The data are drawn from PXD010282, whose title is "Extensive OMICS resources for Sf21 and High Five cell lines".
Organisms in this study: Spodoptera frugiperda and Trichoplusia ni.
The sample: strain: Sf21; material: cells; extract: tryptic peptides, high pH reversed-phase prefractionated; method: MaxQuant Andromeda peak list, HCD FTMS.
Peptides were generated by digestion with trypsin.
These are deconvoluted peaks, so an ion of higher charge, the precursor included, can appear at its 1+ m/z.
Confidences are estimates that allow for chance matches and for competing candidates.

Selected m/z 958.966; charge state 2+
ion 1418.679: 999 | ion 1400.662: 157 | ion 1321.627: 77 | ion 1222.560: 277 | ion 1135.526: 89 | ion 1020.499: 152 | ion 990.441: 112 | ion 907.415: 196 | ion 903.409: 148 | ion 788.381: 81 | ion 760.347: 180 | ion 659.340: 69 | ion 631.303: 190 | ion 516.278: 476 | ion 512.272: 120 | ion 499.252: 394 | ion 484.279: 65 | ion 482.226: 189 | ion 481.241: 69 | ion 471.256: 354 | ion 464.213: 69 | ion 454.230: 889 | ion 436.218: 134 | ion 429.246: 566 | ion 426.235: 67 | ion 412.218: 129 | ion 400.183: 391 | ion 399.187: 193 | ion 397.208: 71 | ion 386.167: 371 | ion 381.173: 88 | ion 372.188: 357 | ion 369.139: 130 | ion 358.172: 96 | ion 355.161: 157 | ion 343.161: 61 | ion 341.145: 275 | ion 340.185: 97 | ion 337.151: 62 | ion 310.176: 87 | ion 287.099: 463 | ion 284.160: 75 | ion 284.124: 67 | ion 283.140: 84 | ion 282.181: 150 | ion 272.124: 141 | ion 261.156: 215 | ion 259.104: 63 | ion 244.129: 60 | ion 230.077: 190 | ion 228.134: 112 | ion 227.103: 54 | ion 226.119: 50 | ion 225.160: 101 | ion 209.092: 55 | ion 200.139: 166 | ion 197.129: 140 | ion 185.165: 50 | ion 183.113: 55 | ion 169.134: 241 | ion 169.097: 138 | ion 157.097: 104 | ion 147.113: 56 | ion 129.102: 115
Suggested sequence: VGDNLPVSDLFEDSPANK, 99%
Chemical formula: C83H129N21O31; Backbone bonds with an ion: 15 of 17; Protein match: Peroxiredoxin-5 (LOC118264970, A0A2H1VLR7); Location: 36-53; Organism: Spodoptera frugiperda; Measured neutral mass: 1915.917 Da
Peaks accounted for:
129.102 a2
147.113 y1
157.097 b2
169.097 int. PA
169.134 int. PV-CO
197.129 int. PV
200.139 int. NL-CO
228.134 int. NL
230.077 int. DN
244.129 a3
261.156 y2
272.124 b3
283.140 int. PAN
284.160 int. PVS
287.099 int. GDN
343.161 int. DNL
358.172 a4
369.139 b4-NH3
386.167 b4
399.187 int. PVSD
400.183 int. GDNL
412.218 y4-NH3
429.246 y4
471.256 a5
481.241 b5-H2O
482.226 b5-NH3
499.252 b5
512.272 int. PVSDL
516.278 y5
631.303 y6
659.340 int. PVSDLF
760.347 y7
907.415 y8
1020.499 y9
1135.526 y10
1222.560 y11
1321.627 y12
1400.662 y13-H2O
1418.679 y13